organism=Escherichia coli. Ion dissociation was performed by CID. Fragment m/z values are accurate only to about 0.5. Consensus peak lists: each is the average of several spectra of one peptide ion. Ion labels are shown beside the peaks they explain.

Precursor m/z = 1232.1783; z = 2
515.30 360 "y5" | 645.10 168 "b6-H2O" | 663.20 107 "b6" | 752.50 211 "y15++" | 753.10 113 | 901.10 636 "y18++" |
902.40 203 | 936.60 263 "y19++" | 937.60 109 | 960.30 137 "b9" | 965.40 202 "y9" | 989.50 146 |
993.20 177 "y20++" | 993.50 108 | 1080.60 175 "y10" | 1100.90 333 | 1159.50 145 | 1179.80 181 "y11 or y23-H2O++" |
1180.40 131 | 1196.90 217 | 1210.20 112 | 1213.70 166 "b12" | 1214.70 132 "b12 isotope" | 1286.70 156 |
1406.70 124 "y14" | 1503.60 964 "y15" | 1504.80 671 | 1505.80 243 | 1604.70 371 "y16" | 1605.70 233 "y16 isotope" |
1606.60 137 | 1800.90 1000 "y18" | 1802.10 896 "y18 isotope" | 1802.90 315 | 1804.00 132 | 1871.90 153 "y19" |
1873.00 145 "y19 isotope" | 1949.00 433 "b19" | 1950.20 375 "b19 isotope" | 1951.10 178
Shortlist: {"SLYDIAPVTPGVAVDLSHIPTAVK": 0.99}
Mods: none; Calculated monoisotopic mass: 2462.3421 Da; Matched intensity: 69%; Bond coverage: 10 of 23; Order not fixed by the main ion series: S1-D4, P7-V8, G11-V12, A13-V14, L16-I19, P20-K24